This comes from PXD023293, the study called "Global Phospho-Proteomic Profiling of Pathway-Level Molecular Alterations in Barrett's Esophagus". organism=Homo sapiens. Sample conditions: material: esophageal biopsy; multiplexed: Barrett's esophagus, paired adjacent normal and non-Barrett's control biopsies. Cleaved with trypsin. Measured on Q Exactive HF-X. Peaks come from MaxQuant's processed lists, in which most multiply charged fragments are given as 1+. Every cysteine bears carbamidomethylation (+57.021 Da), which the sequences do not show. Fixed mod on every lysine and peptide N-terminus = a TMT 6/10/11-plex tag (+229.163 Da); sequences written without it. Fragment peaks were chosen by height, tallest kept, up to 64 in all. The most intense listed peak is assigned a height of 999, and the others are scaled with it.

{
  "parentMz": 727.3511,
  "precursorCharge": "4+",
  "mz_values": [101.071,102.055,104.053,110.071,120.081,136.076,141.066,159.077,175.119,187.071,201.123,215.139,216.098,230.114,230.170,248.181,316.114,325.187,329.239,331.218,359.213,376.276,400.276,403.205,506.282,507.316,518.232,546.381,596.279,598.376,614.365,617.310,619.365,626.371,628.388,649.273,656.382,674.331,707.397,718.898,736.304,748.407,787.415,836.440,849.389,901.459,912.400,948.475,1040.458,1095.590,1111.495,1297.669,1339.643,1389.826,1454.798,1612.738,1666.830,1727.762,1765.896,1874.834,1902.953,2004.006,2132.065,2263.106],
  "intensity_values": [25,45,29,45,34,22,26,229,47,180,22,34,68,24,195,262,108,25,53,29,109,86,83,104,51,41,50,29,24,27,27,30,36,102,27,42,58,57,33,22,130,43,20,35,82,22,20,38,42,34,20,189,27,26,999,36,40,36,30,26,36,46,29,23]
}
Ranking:
#1 DAELSQMQTHVSDTSVVLSMDNNR [good, 90%]
Monoisotopic mass: 2905.3749 Da; Mass error: +0.1 ppm; Backbone bonds with an ion: 6 of 23; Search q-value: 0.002; Observed mass: 2905.375 Da; Peptide ends: one end was not made by the enzyme; Stretches of unproven order: D1-V17
Identified fragments:
101.07: imm. Q
102.06: imm. E
104.05: imm. M
110.07: imm. H
175.12: y1
230.17: whole tag
403.21: y3
518.23: y4
649.27: y5
736.30: y6
849.39: y7